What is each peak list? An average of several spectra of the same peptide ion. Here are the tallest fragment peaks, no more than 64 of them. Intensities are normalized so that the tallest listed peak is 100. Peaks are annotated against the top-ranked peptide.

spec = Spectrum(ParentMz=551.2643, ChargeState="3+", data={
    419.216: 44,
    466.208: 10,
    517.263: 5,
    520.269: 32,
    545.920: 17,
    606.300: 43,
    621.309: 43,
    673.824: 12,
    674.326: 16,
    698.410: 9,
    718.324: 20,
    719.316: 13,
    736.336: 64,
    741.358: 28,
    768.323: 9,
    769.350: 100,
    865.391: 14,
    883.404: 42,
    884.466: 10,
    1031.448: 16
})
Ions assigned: 419.216 -> y4 | 520.269 -> y5 +T | 621.309 -> y6 +T | 736.336 -> y7 +D | 883.404 -> y8 +F | 606.300 -> b5 | 769.350 -> b6 +Y | 1031.448 -> b8 +FD | 718.324 -> y7-H2O | 719.316 -> y7-NH3 | 865.391 -> y8-H2O | 741.358 -> a6
Top hit: KFLC[+57.0215]GYFDTTTGNK
Reliability: probable
PTMs: carbamidomethylation on C4
Formula: C74H110N18O23S
Matched intensity: 84%
Source protein: Probable bifunctional methylthioribulose-1-phosphate dehydratase/enolase-phosphatase E1 (B4G0F3)
Species: Zea mays

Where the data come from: Species of origin: Zea mays. Fragmentation was carried out by CID.